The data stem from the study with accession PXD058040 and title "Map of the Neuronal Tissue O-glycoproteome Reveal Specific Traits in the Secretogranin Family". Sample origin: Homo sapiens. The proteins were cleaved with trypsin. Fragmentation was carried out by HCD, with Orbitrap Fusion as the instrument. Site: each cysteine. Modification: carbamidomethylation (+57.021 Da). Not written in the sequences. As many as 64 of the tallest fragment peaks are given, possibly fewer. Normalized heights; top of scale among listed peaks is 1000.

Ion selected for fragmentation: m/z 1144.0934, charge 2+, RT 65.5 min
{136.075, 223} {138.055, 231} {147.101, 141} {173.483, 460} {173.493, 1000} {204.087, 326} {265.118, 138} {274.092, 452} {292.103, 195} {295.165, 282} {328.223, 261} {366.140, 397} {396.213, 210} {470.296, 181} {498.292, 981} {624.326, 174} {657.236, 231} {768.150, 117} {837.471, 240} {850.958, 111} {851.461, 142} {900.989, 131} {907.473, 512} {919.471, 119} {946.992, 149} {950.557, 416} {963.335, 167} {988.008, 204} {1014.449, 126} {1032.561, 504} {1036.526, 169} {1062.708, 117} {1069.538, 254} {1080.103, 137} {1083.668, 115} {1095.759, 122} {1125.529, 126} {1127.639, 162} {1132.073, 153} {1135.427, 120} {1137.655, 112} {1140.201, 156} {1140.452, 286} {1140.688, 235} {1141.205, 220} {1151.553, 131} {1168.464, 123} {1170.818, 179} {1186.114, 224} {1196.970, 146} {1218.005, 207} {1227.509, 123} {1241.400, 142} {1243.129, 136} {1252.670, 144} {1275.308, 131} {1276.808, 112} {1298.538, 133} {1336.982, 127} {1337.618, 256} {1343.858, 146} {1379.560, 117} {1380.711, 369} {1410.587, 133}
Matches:
1) VDLGIPLELWDEPSVEVTYL 90%
Elemental formula: C107H163N21O34 | Intensity explained: 29% | Backbone bonds with an ion: 9 of 19 | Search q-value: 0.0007 | Source protein: Protein canopy homolog 4 (CNPY4, Q8N129) | Taxon: Homo sapiens | Peptide ends: one end was not made by the enzyme | Stretches of unproven order: V1-I5, P6-E8, P13-V15, E16-V17, Y19-L20
Ions assigned:
* 498.29 = b5
* 907.47 = y8
* 950.56 = b9
* 1380.71 = b12
* 295.17 = y2
* 1337.62 = y11
* 837.47 = b8
* 136.08 = imm(Y)
* 396.21 = y3
* 470.30 = a5
* 624.33 = y5
* 1036.53 = y9
* 1151.55 = y10